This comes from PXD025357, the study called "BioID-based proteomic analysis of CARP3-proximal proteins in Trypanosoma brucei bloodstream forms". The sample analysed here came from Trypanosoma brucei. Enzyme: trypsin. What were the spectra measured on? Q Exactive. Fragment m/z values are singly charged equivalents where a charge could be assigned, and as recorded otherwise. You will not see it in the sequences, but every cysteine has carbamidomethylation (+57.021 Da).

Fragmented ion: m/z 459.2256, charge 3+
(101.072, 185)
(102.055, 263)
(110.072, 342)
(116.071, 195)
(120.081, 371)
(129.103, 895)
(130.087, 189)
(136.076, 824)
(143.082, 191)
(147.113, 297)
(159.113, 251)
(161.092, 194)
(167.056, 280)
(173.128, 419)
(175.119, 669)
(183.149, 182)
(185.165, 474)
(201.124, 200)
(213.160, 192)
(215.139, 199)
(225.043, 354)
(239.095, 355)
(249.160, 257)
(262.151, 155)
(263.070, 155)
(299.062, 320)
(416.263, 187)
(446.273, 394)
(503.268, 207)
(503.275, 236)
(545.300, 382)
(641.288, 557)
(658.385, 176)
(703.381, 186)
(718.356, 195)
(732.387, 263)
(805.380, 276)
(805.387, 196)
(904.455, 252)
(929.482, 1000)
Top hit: M(ox)DAIPITDGDRR (prob. 90%)
Modifications: oxidation on M1; Elemental formula: C55H94N18O21S; Precursor neutral mass: 1374.655 Da
Explained peaks:
y1: 175.119
b2: 263.070
y4: 503.268
y8: 929.482